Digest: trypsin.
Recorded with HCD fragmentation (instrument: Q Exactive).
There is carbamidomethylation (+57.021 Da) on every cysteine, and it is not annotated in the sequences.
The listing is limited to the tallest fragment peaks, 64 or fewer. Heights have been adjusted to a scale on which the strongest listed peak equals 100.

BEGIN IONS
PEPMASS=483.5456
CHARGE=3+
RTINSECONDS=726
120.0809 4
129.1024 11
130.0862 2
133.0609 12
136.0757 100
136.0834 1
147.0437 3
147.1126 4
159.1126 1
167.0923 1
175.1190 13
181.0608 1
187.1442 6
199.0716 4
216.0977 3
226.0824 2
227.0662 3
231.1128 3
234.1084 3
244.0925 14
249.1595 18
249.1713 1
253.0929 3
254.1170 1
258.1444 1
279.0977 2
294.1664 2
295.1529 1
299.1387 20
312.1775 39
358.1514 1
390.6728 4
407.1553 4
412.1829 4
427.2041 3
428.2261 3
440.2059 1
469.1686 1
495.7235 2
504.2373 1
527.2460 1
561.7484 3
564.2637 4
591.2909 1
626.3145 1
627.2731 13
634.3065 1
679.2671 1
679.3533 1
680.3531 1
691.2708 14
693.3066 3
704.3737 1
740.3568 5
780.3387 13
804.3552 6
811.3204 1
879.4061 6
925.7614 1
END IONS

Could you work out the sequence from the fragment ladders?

The precursor at m/z 483.5456 with charge 3+ has a neutral mass of 1447.615 Da.

Start at 19.018 (water plus a proton) and follow the y series from the C-terminus:
y1 175.1190: +156.1012 = R
y2 312.1775: +137.0585 = H
y3 427.2041: +115.0266 = D
y4 564.2637: +137.0596 = H
y5 693.3066: +129.0429 = E
y6 780.3387: +87.0321 = S
y7 879.4061: +99.0674 = V
Remainder from the last y ion to MH+: 569.22 = a gap, left open

These singly charged ions give only part of the sequence: [569.22]VSEHDHR.

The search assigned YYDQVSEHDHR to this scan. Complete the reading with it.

YYDQ accounts for the 569.22 gap (calc. 569.212).
The peptide's calculated mass is 1447.612 Da.

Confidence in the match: 0.99
Peaks accounted for: imm(Y) = 136.08, y1+ = 175.12, internal DQ-CO = 216.10, internal DQ = 244.09, internal HD = 253.09, internal YD = 279.10, y2-H2O+ = 294.17, y2-NH3+ = 295.15, a2+ = 299.14, y2+ = 312.18, y6++ = 390.67, internal YDQ = 407.16, y3+ = 427.20, y7++ = 440.21, internal SEHD = 469.17, y8-NH3++ = 495.72, y8++ = 504.24, y9++ = 561.75, y4+ = 564.26, y5+ = 693.31, y6+ = 780.34, y7+ = 879.41